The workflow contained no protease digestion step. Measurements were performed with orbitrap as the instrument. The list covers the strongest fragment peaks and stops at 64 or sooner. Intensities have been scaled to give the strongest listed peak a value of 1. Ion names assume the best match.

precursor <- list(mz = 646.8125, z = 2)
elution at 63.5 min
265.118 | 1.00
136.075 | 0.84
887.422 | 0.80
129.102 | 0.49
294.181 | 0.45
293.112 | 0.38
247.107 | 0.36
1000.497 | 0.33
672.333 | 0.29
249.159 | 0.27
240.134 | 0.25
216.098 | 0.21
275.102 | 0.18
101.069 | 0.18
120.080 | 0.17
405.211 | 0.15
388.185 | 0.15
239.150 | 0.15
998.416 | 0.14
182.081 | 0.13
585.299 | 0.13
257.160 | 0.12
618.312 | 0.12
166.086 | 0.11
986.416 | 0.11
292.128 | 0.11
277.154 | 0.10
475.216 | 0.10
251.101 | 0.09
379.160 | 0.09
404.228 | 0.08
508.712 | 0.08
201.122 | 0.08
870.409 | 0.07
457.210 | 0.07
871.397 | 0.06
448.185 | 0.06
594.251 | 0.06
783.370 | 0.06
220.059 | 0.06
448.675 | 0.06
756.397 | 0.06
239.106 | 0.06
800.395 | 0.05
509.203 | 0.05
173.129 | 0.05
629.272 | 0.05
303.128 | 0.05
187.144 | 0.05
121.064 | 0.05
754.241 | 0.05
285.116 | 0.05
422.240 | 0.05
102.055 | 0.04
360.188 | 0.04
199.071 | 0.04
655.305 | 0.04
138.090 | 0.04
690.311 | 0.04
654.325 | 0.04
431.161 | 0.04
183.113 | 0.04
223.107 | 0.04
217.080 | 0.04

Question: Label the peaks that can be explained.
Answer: 166.09 [y(1)] | 294.18 [y(2)] | 422.24 [y(3)] | 585.30 [y(4)] | 672.33 [y(5)] | 800.40 [y(6)] | 887.42 [y(7)] | 1000.50 [y(8)] | 293.11 [b(2)] | 871.40 [b(7)] | 277.15 [y(2)-NH3] | 404.23 [y(3)-H2O] | 405.21 [y(3)-NH3] | 654.33 [y(5)-H2O] | 655.31 [y(5)-NH3] | 783.37 [y(6)-NH3] | 870.41 [y(7)-NH3] | 275.10 [b(2)-H2O] | 388.19 [b(3)-H2O] | 475.22 [b(4)-H2O] | 690.31 [b(6)-H2O] | 102.06 [a(1)] | 265.12 [a(2)] | 173.13 [int LS-CO] | 183.11 [int LS-H2O] | 201.12 [int LS] | 216.10 [int SQ] | 223.11 [int SY-CO] | 251.10 [int SY] | 257.16 [int QK] | 285.12 [int SQS-H2O] | 292.13 [int YQ] | 303.13 [int SQS] | 379.16 [int QSY] | 101.07 [Q immonium] | 120.08 [F immonium] | 136.08 [Y immonium]

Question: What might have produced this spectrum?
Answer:
#1 EYLSQSYQKF, very strong

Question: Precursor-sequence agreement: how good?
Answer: That is an error of +1.5 ppm, since the calculated m/z is 646.8115.